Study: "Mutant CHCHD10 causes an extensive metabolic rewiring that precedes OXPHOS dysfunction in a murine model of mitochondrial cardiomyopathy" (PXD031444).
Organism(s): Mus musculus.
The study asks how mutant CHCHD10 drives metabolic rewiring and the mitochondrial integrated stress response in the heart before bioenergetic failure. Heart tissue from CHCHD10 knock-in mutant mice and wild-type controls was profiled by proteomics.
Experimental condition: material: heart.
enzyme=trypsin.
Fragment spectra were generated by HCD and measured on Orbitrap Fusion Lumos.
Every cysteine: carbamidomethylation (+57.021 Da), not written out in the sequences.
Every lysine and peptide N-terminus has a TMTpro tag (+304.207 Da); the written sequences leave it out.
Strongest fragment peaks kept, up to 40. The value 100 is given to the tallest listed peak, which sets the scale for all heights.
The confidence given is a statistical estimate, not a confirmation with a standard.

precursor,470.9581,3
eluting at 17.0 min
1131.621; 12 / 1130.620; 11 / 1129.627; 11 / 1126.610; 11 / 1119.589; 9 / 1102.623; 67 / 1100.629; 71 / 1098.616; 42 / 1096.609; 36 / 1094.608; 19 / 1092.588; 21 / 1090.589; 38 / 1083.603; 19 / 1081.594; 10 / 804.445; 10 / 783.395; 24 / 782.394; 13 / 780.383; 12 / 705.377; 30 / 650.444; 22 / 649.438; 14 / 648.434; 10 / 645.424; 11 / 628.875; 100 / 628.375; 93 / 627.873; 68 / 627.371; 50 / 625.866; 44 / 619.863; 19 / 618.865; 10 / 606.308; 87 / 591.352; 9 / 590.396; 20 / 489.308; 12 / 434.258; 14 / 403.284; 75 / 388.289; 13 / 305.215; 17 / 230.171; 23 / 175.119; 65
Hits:
1. EGDVVKR, 99%
Calculated mass: 1409.8488 Da
Bond coverage: 5 of 6
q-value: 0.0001
Source protein: ATP synthase F(1) complex subunit alpha, mitochondrial (Atp5f1a, Q03265)
Residues: 127-133
Neutral mass: 1409.852 Da
Order taken from the database: G2-D3
Fragment assignments:
1131.621; 12 (unknown) / 1130.620; 11 (unknown) / 1129.627; 11 (unknown) / 1126.610; 11 (unknown) / 1119.589; 9 (unknown) / 1102.623; 67 (unknown) / 1100.629; 71 (unknown) / 1098.616; 42 (unknown) / 1096.609; 36 (unknown) / 1094.608; 19 (unknown) / 1092.588; 21 (unknown) / 1090.589; 38 (unknown) / 1083.603; 19 (unknown) / 1081.594; 10 (unknown) / 804.445; 10 (b5) / 783.395; 24 (unknown) / 782.394; 13 (unknown) / 780.383; 12 (unknown) / 705.377; 30 (b4) / 650.444; 22 (unknown) / 649.438; 14 (unknown) / 648.434; 10 (unknown) / 645.424; 11 (unknown) / 628.875; 100 (unknown) / 628.375; 93 (unknown) / 627.873; 68 (unknown) / 627.371; 50 (unknown) / 625.866; 44 (unknown) / 619.863; 19 (unknown) / 618.865; 10 (unknown) / 606.308; 87 (b3) / 591.352; 9 (unknown) / 590.396; 20 (y2-NH3) / 489.308; 12 (y6^2) / 434.258; 14 (b1) / 403.284; 75 (y4^2) / 388.289; 13 (unknown) / 305.215; 17 (cleaved tag) / 230.171; 23 (unknown) / 175.119; 65 (y1)